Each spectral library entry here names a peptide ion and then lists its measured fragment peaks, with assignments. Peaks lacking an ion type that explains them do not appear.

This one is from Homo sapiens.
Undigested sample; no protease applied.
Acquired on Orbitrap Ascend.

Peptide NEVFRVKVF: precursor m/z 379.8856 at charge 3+
120.081/1.000 "immonium F";
166.086/0.212 "y1+";
197.129/0.017 "y3++";
228.171/0.014 "internal VK";
265.155/0.074 "y2+";
324.714/0.021 "y5++";
531.341/0.042 "internal FRVK";
795.489/0.264 "y6+";
894.559/0.061 "y7+"
Match probability: 0.99

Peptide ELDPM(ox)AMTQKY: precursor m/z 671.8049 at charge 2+
136.076/0.081 "immonium Y";
182.082/0.086 "y1+";
215.139/0.169 "a2+";
225.124/0.065 "b2-H2O+";
243.134/0.039 "b2+";
310.177/0.080 "y2+";
340.152/0.063 "b3-H2O+";
358.161/0.032 "b3+";
420.225/0.031 "y3-H2O+";
437.206/0.049 "b4-H2O+";
447.174/0.034 "internal PM(ox)AM";
484.717/0.035 "y8-NH3++";
539.281/0.053 "y4+";
550.741/0.044 "y9++";
584.238/0.041 "b5-H2O+";
655.278/0.046 "b6-H2O+";
741.362/0.074 "y6+";
888.388/0.038 "y7+";
921.452/0.077 "y8-CH4SO+";
985.448/1.000 "y8+";
1100.478/0.149 "y9+"
Match probability: 0.98

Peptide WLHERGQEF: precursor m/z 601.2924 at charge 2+
110.071/0.047 "immonium H";
120.081/0.043 "immonium F";
159.092/0.052 "immonium W";
166.086/0.018 "y1+";
251.151/0.021 "internal LH";
258.109/0.015 "internal QE";
272.176/0.125 "a2+";
277.118/0.036 "y2-H2O+";
300.171/0.027 "b2+";
437.231/0.052 "b3+";
443.196/0.035 "y7-NH3++";
454.231/0.026 "b7++";
499.741/0.014 "y8-NH3++";
508.252/0.040 "y8++";
592.288/0.031 "prec-H2O++";
636.313/0.023 "y5+";
765.354/0.155 "y6+";
885.394/0.027 "y7-NH3+";
890.421/0.016 "b7-NH3+";
902.412/1.000 "y7+";
907.456/0.028 "b7+";
1015.497/0.085 "y8+";
1019.474/0.067 "b8-NH3+";
1036.502/0.210 "b8+";
1201.581/0.589 "prec+"
Match probability: 0.99

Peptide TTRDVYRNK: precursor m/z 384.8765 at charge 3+
129.102/0.121 "y1-H2O+";
130.086/0.157 "y1-NH3+";
136.076/0.200 "immonium Y";
147.113/0.058 "y1+";
175.108/0.041 "a2+";
228.614/0.077 "b4-H2O++";
373.182/0.054 "internal TRD";
378.873/0.051 "prec-H2O+++";
400.232/0.042 "y3-NH3+";
417.257/0.125 "y3+";
446.738/0.086 "b7++";
467.251/0.052 "y7-NH3++";
474.230/0.384 "b4+";
475.764/0.065 "y7++";
517.282/0.121 "y8-H2O++";
563.294/0.129 "y4-NH3+";
573.300/0.109 "b5+";
580.321/0.373 "y4+";
662.364/0.059 "y5-NH3+";
679.395/0.335 "y5+";
1006.507/0.307 "b8+";
1034.542/0.577 "y8-NH3+";
1051.565/0.752 "y8+";
1152.612/1.000 "prec+"
Match probability: 0.99

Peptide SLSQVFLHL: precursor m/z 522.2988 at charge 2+
110.071/0.080 "immonium H";
120.081/0.140 "immonium F";
132.102/0.048 "y1+";
173.129/1.000 "a2+";
201.124/0.135 "b2+";
216.098/0.148 "internal SQ";
233.164/0.096 "internal FL-CO";
251.150/0.062 "y2-H2O+";
261.160/0.043 "internal FL";
269.161/0.313 "y2+";
288.157/0.037 "b3+";
315.166/0.048 "internal SQV";
382.244/0.086 "y3+";
398.220/0.037 "internal FLH";
422.240/0.034 "y7++";
462.235/0.038 "internal SQVF";
529.314/0.214 "y4+";
628.381/0.306 "y5+";
739.414/0.087 "y6-NH3+";
756.438/0.054 "y6+";
825.462/0.062 "y7-H2O+";
826.451/0.041 "y7-NH3+";
843.471/0.825 "y7+"
Match probability: 0.99